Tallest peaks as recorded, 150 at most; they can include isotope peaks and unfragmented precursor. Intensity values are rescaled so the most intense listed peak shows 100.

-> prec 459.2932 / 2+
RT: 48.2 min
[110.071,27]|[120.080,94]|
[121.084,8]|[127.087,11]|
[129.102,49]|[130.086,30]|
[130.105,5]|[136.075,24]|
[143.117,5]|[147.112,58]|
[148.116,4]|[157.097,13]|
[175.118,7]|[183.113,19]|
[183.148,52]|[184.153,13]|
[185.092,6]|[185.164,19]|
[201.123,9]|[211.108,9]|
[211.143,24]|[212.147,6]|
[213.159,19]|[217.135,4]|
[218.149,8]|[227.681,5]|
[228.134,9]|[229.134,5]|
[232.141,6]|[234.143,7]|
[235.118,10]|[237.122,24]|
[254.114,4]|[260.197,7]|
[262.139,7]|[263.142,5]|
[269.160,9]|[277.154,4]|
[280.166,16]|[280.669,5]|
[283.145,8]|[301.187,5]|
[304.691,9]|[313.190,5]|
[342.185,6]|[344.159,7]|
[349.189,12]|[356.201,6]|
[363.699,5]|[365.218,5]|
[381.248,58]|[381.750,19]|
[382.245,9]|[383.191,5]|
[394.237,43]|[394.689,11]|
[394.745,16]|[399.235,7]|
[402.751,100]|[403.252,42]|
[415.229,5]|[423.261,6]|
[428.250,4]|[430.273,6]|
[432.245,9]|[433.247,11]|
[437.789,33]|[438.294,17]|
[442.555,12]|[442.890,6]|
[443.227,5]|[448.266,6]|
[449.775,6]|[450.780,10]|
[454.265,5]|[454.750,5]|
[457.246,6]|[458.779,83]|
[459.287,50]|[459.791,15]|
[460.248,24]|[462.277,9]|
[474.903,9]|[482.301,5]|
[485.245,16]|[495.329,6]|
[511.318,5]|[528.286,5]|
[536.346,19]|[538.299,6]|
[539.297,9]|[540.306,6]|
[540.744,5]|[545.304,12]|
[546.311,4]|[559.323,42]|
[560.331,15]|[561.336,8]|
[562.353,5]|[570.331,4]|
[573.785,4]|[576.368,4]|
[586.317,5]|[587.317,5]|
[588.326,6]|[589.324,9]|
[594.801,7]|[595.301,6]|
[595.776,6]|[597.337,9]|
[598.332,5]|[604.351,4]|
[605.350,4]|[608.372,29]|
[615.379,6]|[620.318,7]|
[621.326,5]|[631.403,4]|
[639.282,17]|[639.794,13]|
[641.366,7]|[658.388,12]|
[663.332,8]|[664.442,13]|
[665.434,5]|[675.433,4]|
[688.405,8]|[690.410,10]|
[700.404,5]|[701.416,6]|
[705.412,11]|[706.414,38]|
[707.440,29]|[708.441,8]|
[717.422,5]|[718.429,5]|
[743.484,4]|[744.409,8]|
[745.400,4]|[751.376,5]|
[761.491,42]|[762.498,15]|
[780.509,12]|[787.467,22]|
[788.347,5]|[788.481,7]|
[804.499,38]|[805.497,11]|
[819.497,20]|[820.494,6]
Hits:
- LPK[Carbamyl]LYLK 75%
- [Carbamyl]-LPKLYLK 15%
The site of the modification is ambiguous.
Source protein: Alpha-2-antiplasmin (SERPINF2, P08697)
Annotated peaks (top candidate): y6^2 = 402.751, y1 = 147.112, a2 = 183.148, y1-H2O = 129.102, y6-NH3^2 = 394.237, y6^2+i = 403.252, y6 = 804.499, y1-NH3 = 130.086, y5 = 707.440, imm(Y) = 136.075, b2 = 211.143, y6-NH3 = 787.467, y4 = 536.346, a2+i = 184.153, b5 = 658.388, int PK[Carbamyl]LY = 545.304, y6+i = 805.497, parent-NH3^2 = 450.780, y5-NH3 = 690.410, b3 = 382.245, int K[Carbamyl]LYL = 561.336, y5+i = 708.441, y2 = 260.197, b5-NH3 = 641.366, b2+i = 212.147, y3 = 423.261, b4 = 495.329, y1-H2O+i = 130.105, b3-NH3 = 365.218, int PK[Carbamyl]LY+i = 546.311, y1+i = 148.116

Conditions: Organism: Homo sapiens. Proteomic analysis of colon biopsy tissue from ulcerative colitis patients, comparing responders and non-responders to infliximab, and severe versus mild disease without infliximab history. The aim is to identify candidate drug targets and predictors of non-response to infliximab. Conditions of this sample: material: colon biopsy tissue; clinical group: severe ulcerative colitis; treatment: none (no infliximab history). The proteins underwent trypsin digestion. Acquisition: HCD on Orbitrap Exploris 480.